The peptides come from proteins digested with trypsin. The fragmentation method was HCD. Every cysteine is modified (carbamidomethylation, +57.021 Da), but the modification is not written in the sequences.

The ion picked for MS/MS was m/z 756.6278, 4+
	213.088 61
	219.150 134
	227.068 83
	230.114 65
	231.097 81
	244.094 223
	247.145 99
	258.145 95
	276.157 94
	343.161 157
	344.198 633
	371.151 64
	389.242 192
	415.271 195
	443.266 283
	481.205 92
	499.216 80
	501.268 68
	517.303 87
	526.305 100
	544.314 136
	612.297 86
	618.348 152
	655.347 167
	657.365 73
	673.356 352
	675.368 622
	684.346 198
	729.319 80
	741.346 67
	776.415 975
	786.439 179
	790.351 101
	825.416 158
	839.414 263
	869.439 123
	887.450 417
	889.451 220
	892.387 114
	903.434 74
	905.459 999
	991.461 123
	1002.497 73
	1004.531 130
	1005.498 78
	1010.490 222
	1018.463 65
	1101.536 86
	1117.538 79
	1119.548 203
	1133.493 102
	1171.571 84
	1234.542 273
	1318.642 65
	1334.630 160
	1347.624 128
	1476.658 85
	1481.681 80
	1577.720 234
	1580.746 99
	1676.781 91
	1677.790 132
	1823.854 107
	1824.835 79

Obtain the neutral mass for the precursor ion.
Neutral mass: 3022.482 Da; formula: (m/z − 1.00728) × 4.

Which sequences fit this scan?
PVFVTEITDDLHFYVQDVETGTQLEK
Confidence: firm

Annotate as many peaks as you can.
y2 (276.16), y3 (389.24), y4 (517.30), y5 (618.35), y6 (675.37), y7 (776.42), y8 (905.46), y9 (1004.53), y10 (1119.55), b3 (344.20), b4 (443.27), b5 (544.31), b6 (673.36), b7 (786.44), b10 (1117.54), b12++ (684.35), b14++ (839.41), b17++ (1010.49), y2-H2O (258.15), y6-H2O (657.37), y8-H2O (887.45), y10-H2O (1101.54), b5-H2O (526.31), b6-H2O (655.35), a4 (415.27), int(TE-H2O) (213.09), int(VF-CO) (219.15), int(TQ) (230.11), int(TE) (231.10), int(QD) (244.09), int(VF) (247.15), int(VQD) (343.16), int(DDLH) (481.21)

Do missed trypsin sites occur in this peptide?
There are none.

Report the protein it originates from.
Staphylococcal nuclease domain-containing protein 1 (SND1, Q7KZF4), residues 684 to 709.

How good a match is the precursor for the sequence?
The calculated m/z comes out at 756.6276, for an error of +0.3 ppm.

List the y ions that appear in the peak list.
y2, y3, y4, y5, y6, y7, y8, y9 and y10.